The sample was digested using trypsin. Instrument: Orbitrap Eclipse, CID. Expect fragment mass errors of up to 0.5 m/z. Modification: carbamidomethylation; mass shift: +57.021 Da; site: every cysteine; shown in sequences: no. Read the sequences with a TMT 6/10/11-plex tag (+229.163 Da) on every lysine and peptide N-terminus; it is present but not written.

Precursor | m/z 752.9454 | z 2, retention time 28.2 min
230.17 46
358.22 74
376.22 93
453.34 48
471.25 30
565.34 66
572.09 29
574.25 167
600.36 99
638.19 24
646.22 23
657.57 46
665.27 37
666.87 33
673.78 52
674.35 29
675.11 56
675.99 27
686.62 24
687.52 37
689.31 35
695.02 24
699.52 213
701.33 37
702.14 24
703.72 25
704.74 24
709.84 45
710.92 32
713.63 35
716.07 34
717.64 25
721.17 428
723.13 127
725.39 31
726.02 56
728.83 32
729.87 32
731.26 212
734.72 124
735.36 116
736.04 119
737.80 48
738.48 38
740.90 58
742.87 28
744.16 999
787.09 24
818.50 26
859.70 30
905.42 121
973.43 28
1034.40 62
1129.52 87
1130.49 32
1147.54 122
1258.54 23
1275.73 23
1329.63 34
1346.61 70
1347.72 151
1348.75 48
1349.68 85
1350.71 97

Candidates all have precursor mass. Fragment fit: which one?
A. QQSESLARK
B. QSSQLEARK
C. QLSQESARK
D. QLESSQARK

Option: D; peptide: QLESSQARK.

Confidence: confident, 99%
Fragment annotation:
376.22	y1
731.26	y4
818.50	y5
905.42	y6
1034.40	y7
1147.54	y8
574.25	y8++
471.25	b2
600.36	b3
973.43	b7
1129.52	b8
744.16	parent-H2O++